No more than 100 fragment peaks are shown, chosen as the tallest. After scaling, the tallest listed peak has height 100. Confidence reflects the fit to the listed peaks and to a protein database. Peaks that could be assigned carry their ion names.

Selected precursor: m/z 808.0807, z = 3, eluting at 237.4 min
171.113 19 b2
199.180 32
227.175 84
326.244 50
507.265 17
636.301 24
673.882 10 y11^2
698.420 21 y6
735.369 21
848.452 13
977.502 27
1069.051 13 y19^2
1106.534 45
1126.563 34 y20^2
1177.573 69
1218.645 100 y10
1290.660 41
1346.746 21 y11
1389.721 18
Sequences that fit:
1. GLDGGADDYLVKPFEFPELLAR (0.60)
Probably mixed in: LLVLAEELVESC[Carbamidomethyl]LK (2+), giving 227.175 [b2], 326.244 [b3], 636.301 [y5], 735.369 [y6], 848.452 [y7], 977.502 [y8], 1106.534 [y9], 1177.573 [y10], 1290.660 [y11], 1389.721 [y12]

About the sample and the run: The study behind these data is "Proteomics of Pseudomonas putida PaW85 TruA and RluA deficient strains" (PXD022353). The sample was taken from Pseudomonas putida KT2440. The digest was prepared with trypsin. Mass spectrometer used: LTQ Orbitrap XL.